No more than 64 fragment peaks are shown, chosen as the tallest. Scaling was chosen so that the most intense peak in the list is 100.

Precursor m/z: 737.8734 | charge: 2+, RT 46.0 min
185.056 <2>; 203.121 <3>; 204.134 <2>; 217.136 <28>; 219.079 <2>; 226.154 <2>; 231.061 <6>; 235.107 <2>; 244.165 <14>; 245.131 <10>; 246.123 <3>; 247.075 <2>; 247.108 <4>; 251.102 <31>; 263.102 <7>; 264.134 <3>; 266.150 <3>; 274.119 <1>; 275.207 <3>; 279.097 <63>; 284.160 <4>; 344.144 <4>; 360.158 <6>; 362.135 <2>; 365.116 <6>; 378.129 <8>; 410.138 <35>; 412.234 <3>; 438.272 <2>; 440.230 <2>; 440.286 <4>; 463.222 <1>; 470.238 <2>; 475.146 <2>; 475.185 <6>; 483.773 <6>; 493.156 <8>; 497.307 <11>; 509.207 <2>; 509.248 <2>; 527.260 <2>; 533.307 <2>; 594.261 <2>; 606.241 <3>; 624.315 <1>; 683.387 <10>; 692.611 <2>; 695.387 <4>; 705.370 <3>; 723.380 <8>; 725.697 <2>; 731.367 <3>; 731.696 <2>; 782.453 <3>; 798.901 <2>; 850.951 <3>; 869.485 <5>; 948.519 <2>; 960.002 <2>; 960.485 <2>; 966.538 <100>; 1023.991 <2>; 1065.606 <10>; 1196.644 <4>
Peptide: DYMVPSVWGPVPK
Probability correct: 0.99
Modified residues: none
Error: -0.3 ppm
Share of listed intensity explained: 65%
Protein match: Guanine nucleotide-binding protein subunit gamma (CTHT_0069370, G0SHB0)
Residues the ladder does not order: D1-Y2, P10-V11, P12-K13
Fragment assignments: 226.154: y2-H2O, 244.165: y2, 251.102: a2, 266.150: int(VPS-H2O), 279.097: b2, 284.160: int(VPS), 410.138: b3, 440.230: int(VWGP), 440.286: y4, 470.238: int(PSVW), 483.773: y9++, 497.307: y5, 509.207: b4, 527.260: int(PSVWG), 533.307: y10++, 624.315: int(PSVWGP), 683.387: y6, 782.453: y7, 869.485: y8, 966.538: y9, 1065.606: y10, 1196.644: y11

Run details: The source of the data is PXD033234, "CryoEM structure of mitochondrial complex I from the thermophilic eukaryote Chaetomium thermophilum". The sample was prepared from Thermochaetoides thermophila. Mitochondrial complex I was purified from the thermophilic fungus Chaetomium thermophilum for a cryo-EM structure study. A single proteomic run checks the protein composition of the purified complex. Proteins were digested with trypsin. Acquisition details: instrument Orbitrap Fusion Lumos, fragmentation HCD.